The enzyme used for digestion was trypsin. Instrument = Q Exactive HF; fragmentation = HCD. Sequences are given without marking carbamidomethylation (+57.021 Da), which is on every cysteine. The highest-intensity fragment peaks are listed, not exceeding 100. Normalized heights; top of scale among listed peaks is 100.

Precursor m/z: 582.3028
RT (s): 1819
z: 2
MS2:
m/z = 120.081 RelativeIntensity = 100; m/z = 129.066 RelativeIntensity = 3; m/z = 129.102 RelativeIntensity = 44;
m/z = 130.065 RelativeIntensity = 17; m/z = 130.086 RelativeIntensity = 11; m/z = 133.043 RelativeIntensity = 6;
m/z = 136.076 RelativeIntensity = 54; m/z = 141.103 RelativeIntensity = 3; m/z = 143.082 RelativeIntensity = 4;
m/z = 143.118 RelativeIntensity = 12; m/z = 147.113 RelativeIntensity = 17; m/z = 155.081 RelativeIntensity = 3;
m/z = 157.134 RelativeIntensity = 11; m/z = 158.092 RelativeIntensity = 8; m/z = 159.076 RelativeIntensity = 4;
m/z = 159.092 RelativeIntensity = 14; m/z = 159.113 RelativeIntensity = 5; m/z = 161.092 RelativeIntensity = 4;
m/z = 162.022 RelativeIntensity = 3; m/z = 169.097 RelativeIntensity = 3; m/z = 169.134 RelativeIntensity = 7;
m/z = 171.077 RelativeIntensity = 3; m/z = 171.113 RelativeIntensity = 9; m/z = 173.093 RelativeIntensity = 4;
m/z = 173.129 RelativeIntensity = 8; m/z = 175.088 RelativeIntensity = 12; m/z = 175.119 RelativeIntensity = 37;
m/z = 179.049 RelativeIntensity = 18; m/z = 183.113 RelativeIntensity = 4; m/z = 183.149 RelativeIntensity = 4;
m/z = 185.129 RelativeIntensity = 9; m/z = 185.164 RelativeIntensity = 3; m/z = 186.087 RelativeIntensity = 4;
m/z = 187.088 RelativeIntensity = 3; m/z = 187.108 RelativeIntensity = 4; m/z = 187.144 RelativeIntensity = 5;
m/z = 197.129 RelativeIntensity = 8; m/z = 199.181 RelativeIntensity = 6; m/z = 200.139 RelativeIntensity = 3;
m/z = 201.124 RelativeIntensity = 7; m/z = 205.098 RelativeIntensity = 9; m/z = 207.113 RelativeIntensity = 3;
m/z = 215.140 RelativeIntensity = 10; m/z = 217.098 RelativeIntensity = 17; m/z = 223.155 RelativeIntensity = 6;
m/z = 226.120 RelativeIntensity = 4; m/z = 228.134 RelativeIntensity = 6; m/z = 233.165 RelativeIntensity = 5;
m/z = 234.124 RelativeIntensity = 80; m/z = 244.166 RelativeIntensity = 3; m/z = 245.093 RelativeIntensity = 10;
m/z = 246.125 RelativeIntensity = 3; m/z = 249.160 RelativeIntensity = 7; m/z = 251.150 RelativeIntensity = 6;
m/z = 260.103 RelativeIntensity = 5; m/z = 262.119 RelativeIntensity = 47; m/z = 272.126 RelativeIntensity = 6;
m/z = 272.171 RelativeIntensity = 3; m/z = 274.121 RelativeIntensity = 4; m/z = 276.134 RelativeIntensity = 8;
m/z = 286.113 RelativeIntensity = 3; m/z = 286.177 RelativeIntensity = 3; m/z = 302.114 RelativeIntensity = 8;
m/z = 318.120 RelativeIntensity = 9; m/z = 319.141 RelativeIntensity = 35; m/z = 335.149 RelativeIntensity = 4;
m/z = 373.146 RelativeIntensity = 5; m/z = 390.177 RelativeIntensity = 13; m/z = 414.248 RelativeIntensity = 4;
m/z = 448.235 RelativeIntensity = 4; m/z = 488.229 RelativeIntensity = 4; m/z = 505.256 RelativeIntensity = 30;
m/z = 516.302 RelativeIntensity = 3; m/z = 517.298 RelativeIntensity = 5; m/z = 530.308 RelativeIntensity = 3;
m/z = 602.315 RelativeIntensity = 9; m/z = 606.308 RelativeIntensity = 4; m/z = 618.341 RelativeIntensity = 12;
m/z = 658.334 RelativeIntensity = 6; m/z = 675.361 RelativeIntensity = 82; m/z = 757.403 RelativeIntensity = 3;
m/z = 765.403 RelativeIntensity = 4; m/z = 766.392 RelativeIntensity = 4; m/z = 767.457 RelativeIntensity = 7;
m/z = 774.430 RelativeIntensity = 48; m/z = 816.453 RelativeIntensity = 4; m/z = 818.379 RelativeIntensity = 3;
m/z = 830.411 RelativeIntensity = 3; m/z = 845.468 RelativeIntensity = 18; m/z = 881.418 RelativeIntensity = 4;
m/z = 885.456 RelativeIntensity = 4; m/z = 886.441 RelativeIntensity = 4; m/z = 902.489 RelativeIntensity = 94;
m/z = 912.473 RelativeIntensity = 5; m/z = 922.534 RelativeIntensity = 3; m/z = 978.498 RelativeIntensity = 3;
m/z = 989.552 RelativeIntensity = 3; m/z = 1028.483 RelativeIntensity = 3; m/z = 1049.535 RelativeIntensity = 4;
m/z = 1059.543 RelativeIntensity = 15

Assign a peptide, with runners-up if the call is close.
NFGAVGIGLCR, very high, 99%

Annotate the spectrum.
immonium F at 120.081; y9 at 902.489; y6 at 675.361; a2 at 234.124; y7 at 774.430; b2 at 262.119; y1 at 175.119; b3 at 319.141; y4 at 505.256; y8 at 845.468; b4 at 390.177; AV-CO internal at 143.118; y5 at 618.341; b2-NH3 at 245.093; AV internal at 171.113; y2-NH3 at 318.120; FG internal at 205.098; b3-NH3 at 302.114; y1-NH3 at 158.092; FGA internal at 276.134; immonium C(cam) at 133.043; GAV internal at 228.134; y6-NH3 at 658.334; LC internal at 274.121; y2 at 335.149; y3 at 448.235; y4-NH3 at 488.229; y9-NH3 at 885.456; GA internal at 129.066; y7-NH3 at 757.403; LC-CO internal at 246.125